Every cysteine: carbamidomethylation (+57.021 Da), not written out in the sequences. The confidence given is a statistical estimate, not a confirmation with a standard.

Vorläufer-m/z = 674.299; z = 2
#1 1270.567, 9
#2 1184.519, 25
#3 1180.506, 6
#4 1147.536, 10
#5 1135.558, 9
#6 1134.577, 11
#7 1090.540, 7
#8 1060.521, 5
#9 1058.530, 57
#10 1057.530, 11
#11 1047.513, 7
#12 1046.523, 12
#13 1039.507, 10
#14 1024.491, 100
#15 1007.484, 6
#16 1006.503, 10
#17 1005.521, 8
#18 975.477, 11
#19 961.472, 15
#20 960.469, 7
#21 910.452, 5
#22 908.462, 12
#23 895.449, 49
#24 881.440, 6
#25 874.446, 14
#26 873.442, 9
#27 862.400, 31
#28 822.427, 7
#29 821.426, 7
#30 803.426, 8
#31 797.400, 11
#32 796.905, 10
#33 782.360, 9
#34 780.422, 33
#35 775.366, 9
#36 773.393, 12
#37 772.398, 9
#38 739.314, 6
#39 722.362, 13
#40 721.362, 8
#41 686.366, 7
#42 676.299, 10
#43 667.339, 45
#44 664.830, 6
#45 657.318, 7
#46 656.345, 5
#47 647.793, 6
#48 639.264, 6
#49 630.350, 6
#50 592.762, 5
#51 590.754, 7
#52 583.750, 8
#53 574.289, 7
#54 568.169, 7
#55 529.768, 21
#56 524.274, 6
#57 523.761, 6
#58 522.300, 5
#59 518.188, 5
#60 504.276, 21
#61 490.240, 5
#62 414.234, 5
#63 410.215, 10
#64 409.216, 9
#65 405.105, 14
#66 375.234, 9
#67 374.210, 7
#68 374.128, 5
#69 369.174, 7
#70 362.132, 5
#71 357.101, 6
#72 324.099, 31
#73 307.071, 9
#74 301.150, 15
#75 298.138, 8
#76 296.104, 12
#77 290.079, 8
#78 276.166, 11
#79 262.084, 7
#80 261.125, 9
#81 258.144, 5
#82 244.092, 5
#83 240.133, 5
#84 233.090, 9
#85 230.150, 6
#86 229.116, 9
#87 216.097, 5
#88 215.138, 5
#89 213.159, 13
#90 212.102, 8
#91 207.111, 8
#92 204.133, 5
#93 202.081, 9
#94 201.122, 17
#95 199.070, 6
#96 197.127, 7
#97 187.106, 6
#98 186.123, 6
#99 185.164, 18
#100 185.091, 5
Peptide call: YCEDLYEVTR
Chance of being right: 0.99
Modified residues: only the fixed ones | Formula: C58H86N14O21S | Monoisotopic mass: 1346.5813 Da | Share of listed intensity explained: 32% | Cleavages seen: 8 of 9 | Neutral mass: 1346.583 Da | Residues whose order the peaks leave open: T9-R10
Explained peaks:
y2: 276.166
y3: 375.234
y4: 504.276
y5: 667.339
y6: 780.422
y7: 895.449
y8: 1024.491
y9: 1184.519
y9++: 592.762
b2: 324.099
b4: 568.169
a2: 296.104
internal-CED: 405.105
internal-CEDL: 518.188
Likely co-fragmented peptide: SSNPSTSYISFR, charge 2, m/z 673.32; its peaks: y3 409.216, y4 522.300, y6 772.398, y7 873.442, y8 960.469, y9 1057.530

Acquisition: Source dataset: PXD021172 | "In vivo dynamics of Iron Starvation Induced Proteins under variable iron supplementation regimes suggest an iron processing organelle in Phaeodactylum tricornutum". Sample: Phaeodactylum tricornutum. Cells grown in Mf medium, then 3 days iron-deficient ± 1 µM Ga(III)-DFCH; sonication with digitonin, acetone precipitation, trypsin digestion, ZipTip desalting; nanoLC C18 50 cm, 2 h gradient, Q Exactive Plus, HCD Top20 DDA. Sample details: material: cells. The protease used was trypsin. Instrument used: Q Exactive Plus.